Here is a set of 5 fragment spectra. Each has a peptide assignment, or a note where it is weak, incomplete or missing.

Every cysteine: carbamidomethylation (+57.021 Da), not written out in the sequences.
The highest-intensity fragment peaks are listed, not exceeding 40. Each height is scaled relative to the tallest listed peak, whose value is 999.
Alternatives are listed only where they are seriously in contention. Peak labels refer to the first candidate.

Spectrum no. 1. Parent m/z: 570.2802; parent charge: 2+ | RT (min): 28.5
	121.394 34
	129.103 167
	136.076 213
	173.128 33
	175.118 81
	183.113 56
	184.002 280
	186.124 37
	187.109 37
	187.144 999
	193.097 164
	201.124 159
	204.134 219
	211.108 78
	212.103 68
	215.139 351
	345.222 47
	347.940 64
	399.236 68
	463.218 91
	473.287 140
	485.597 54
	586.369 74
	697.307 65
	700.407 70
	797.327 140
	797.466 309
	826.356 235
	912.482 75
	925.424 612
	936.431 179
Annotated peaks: 204.134 [y2+ +GK], 697.307 [y6+], 826.356 [y7+ +E], 925.424 [y8+ +V], 463.218 [y8++], 215.139 [b2+ +TI], 936.431 [b8+], 129.103 [y1-H2O+], 186.124 [y2-H2O+], 187.109 [y2-NH3+], 187.144 [a2+]
Sequence: TIVEEVQDGK plus a sodium ion in place of a proton (+21.982 Da), site not determined
Confidence: 0.40
Next best: other (confidence 0.60)

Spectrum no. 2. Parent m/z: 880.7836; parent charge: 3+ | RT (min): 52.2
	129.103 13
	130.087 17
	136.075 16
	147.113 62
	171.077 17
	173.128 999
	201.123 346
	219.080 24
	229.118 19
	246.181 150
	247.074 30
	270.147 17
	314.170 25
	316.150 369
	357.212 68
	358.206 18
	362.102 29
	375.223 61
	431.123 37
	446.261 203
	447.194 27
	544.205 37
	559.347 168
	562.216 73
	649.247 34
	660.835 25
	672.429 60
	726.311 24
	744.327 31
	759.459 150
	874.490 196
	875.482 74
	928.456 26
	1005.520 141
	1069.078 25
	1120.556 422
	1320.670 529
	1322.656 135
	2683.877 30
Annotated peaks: -
Sequence: none found

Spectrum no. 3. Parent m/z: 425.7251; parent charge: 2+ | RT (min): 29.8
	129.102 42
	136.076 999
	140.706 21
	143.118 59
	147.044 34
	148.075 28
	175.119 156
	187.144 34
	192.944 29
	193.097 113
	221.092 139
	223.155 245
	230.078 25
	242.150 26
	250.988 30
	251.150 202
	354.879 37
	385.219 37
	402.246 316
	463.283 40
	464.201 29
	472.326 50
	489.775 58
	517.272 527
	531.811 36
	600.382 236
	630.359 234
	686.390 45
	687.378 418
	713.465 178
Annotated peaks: 175.119 [y1+ +R], 402.246 [y3+ +NI], 517.272 [y4+ +N[Deamidated]], 630.359 [y5+ +I], 687.378 [y6+ +G], 221.092 [b2+ +YG], 385.219 [y3-NH3+], 193.097 [a2+], 230.078 [int N[Deamidated]N], 136.076 [immonium Y]
Sequence: YGIN[Deamidated]NIR
Confidence: 0.99

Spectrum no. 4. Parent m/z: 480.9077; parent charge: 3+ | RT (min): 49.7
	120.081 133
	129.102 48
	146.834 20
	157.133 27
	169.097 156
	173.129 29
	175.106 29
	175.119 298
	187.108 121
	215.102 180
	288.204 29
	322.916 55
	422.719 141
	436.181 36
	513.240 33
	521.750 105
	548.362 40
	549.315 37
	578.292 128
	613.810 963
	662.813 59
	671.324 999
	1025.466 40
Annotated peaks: 175.119 [y1+ +R], 288.204 [y2+ +L], 549.315 [y4+ +NF], 521.750 [y8++], 578.292 [y9++ +L], 613.810 [y10++ +A], 671.324 [y11++ +D], 215.102 [b2+ +VD], 1025.466 [y8-NH3+], 513.240 [y8-NH3++], 662.813 [y11-NH3++], 187.108 [a2+], 436.181 [int ALND[Cation:Na]], 120.081 [immonium F]
Sequence: VDALNDEINFLR, carrying a sodium ion in place of a proton (+21.982 Da) at an undetermined site
Confidence: 0.90

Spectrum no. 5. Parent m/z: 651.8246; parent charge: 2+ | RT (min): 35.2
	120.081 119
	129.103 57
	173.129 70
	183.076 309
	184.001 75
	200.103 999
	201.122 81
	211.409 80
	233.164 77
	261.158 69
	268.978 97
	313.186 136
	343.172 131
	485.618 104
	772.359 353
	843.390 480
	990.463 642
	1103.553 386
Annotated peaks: 343.172 [y3+ +N[Ammonia-loss]AR], 772.359 [y7+], 843.390 [y8+ +A], 990.463 [y9+ +F], 1103.553 [y10+ +I], 200.103 [b2+ +AQ], 313.186 [b3+ +I], 183.076 [b2-NH3+], 173.129 [int TV-CO], 201.122 [int TV], 233.164 [int IF-CO], 261.158 [int IF], 120.081 [immonium F]
Sequence: AQIFANTVDN[Ammonia-loss]AR
Confidence: 0.35
Next best: other (confidence 0.65)

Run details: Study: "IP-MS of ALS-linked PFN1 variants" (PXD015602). Taxonomy: Homo sapiens. Protease used: trypsin. Tandem mass spectra were obtained on Q Exactive by means of HCD fragmentation.